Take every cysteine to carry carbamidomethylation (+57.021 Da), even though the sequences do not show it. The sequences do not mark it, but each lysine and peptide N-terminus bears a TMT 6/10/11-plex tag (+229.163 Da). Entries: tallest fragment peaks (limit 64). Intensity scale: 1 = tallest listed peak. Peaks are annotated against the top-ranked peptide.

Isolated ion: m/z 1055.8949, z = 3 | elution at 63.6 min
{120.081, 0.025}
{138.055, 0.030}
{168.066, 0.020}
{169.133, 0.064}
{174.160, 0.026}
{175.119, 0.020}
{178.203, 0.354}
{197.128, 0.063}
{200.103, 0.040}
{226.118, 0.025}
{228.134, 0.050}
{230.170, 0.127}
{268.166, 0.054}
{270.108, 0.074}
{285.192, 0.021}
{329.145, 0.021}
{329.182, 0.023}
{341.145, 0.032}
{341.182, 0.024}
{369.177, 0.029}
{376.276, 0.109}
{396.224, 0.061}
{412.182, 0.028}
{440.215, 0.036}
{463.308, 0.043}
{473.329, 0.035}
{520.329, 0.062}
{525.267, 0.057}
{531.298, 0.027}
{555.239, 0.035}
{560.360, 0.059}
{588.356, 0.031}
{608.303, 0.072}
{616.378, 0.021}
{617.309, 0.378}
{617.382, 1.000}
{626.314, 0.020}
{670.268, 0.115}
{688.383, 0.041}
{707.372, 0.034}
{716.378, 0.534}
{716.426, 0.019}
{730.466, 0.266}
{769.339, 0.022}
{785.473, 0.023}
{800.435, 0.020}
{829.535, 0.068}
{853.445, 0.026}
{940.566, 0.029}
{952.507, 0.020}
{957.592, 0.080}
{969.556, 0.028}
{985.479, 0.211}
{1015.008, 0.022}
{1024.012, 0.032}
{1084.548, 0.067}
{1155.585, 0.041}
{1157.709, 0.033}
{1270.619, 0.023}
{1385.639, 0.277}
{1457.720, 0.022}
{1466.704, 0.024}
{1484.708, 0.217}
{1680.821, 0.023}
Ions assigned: 617.38 y4, 716.38 b5, 617.31 b4, 1385.64 b12, 730.47 y5, 1484.71 b13, 985.48 b8, 230.17 intact tag, 376.28 y1, 957.59 y7, 270.11 int PGD, 829.54 y6, 1084.55 b9, 169.13 int VP-CO, 197.13 int VP, 520.33 y3, 396.22 int PVAQ, 525.27 int PVAQE, 268.17 int PVA, 228.13 int VQ, 463.31 y2, 1155.59 b10, 688.38 a5, 200.10 int AQ, 440.22 int PGDVA, 555.24 int PGDVAD, 1157.71 y9, 369.18 int DVPG, 940.57 y7-NH3, 1466.70 b13-H2O, 1270.62 b11, 1680.82 b15, 329.18 int TVQ, 329.15 int AQE, 626.31 int PVAQET
Peptide: ANSDVPGDVADDVPVAQETVQVIPGSK - 0.99
Modified residues: only the fixed ones | Elemental formula: C131[13C]8H227N33[15N]2O48 | Theoretical neutral mass: 3164.6607 Da | Mass error: +0.7 ppm | Backbone bonds with an ion: 17 of 26 | Protein: Oxysterol-binding protein-related protein 2 (Osbpl2, Q8BX94) | Protein positions: 339-365 | Organism: Mus musculus | Precursor neutral mass: 3164.663 Da | Order taken from the database: A1-D4, P6-D8, P14-V15, A16-E18, T19-V20

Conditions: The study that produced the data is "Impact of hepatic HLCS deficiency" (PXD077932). Material from Mus musculus was analysed. Conditions of this sample: run type: fraction series; material: liver; genotype: Hlcs floxed; time: 24 h fasted; tmt mix: eGFP-injected control and iCre-injected Hlcs liver knockout; fraction: 18. Digestion enzyme: trypsin. Instrument: Orbitrap Fusion Lumos; fragmentation: HCD.